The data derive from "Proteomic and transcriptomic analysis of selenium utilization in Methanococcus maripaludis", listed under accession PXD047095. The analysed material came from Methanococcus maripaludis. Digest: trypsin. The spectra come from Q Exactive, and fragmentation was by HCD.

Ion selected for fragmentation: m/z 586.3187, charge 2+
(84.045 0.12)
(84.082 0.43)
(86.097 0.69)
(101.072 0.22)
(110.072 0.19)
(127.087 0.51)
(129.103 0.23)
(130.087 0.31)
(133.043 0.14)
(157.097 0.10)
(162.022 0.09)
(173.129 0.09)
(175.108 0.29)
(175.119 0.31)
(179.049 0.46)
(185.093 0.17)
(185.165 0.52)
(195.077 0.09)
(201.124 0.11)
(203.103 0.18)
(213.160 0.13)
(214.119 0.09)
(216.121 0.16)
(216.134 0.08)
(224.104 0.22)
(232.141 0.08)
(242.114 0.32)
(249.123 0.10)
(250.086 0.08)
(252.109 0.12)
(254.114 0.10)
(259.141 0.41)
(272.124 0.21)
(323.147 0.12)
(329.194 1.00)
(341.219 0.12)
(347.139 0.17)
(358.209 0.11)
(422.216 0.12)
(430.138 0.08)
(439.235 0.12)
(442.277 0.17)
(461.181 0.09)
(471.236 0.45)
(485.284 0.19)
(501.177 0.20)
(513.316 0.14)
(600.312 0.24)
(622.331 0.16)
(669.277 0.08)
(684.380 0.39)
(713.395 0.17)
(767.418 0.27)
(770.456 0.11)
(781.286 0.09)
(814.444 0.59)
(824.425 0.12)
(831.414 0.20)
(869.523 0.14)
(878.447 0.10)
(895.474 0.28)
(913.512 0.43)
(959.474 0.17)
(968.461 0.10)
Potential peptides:
1. VIQM(ox)GNALPGR (99%)
Modified residues: oxidation on M4 | Chemical formula: C49H86N16O15S | Theoretical neutral mass: 1170.6179 Da | Error: +4.2 ppm | Explained intensity: 34% | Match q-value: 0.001 | Observed mass: 1170.623 Da
Assigned peaks: imm. Q-NH3 = 84.05, imm. L/I = 86.10, imm. Q = 101.07, y1 = 175.12, a2 = 185.17, b2 = 213.16, y2 = 232.14, y3 = 329.19, b3 = 341.22, y4 = 442.28, y5 = 513.32, y7 = 684.38, y8-CH4SO = 767.42, y8 = 831.41, y9-CH4SO = 895.47, y9 = 959.47